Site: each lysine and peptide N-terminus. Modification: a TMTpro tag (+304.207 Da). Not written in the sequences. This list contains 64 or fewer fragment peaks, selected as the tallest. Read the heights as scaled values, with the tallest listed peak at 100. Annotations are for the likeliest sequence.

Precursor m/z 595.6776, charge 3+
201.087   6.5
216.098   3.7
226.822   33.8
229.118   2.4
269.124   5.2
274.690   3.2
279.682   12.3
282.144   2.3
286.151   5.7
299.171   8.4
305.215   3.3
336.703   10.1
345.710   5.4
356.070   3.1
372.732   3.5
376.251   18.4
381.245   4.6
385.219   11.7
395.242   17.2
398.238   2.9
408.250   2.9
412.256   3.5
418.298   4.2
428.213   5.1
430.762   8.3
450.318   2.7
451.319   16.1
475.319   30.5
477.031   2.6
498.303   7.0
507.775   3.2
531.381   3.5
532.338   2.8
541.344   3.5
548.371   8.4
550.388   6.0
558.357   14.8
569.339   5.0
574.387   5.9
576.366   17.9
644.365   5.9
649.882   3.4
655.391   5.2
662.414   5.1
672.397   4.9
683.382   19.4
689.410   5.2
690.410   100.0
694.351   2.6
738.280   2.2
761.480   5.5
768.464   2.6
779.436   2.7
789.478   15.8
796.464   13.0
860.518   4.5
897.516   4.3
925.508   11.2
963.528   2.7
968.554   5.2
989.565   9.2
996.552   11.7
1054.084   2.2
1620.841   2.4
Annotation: 201.09 (internal-AE) | 216.10 (internal-TN) | 269.12 (y2-NH3) | 286.15 (y2) | 299.17 (internal-LNA) | 305.22 (whole tag) | 376.25 (b1) | 385.22 (y3) | 398.24 (internal-NALV) | 412.26 (internal-LNAL) | 428.21 (internal-AELN) | 475.32 (b2) | 498.30 (y4) | 548.37 (a3) | 558.36 (b3-H2O) | 569.34 (y5) | 576.37 (b3) | 662.41 (a4) | 672.40 (b4-H2O) | 683.38 (y6) | 690.41 (b4) | 761.48 (a5) | 779.44 (y7-NH3) | 789.48 (b5) | 796.46 (y7) | 860.52 (b6) | 925.51 (y8) | 989.57 (b7) | 996.55 (y9)
Possible peptides:
1. AVTNVAELNALVE(-18.01)R - probable, 85%
2. another sequence or form - outside chance, 15%
Modifications: dehydration on E13
Monoisotopic mass: 1784.0117 Da
Mass error: -0.4 ppm
Matched intensity: 64%
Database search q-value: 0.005
Neutral mass: 1784.011 Da
Residues the ladder does not order: E13-R14

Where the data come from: Proteins were cut into peptides with trypsin. MS used: Orbitrap Fusion Lumos.